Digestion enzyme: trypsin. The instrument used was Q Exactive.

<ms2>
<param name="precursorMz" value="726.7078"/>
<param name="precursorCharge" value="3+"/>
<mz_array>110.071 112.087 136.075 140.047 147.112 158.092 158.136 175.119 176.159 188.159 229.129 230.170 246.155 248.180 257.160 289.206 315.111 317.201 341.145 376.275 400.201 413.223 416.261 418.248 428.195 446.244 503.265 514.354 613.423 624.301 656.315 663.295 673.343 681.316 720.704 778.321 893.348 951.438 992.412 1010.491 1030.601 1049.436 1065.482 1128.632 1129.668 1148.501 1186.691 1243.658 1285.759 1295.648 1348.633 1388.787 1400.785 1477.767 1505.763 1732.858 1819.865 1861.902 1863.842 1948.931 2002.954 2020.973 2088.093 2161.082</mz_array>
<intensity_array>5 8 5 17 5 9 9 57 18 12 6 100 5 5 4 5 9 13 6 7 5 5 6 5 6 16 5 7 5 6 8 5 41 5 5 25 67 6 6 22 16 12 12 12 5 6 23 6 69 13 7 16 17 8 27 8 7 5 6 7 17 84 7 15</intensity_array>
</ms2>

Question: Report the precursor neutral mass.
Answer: Result 2177.102 Da; calc: (m/z − 1.00728) × 3.

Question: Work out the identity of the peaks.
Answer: y1 at 175.119; y2 at 246.155; y4 at 416.261; y6 at 673.343; y7 at 1030.601; y8 at 1129.668; y9 at 1186.691; y10 at 1285.759; y11 at 1400.785; y14 at 1732.858; y15 at 1861.902; b1 at 317.201; b2 at 446.244; b3 at 503.265; b4 at 663.295; b5 at 778.321; b6 at 893.348; b7 at 992.412; b8 at 1049.436; b9 at 1148.501; b10 at 1505.763; b13 at 1819.865; y1-NH3 at 158.092; y2-NH3 at 229.129; y6-NH3 at 656.315; a1 at 289.206; a2 at 418.248; a10 at 1477.767; prec-H2O+++ at 720.704; int(PC(cam)G) at 315.111; int(PC(cam)GI) at 428.195; int(GVK(tmt)) at 514.354; int(VGVK(tmt)) at 613.423; imm. R-NH3 at 112.087; intact tag at 230.170

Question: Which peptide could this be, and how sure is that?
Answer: (tmt)-SEGC(cam)DDVGVK(tmt)PC(cam)GIAR (confidence 99%)

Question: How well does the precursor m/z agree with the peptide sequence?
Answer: The calculated m/z comes out at 726.7064, for an error of +1.9 ppm.

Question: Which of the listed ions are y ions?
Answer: y1, y2, y4, y6, y7, y8, y9, y10, y11, y14 and y15.

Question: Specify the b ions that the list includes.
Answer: b1, b2, b3, b4, b5, b6, b7, b8, b9, b10 and b13.

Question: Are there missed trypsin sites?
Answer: The peptide contains none.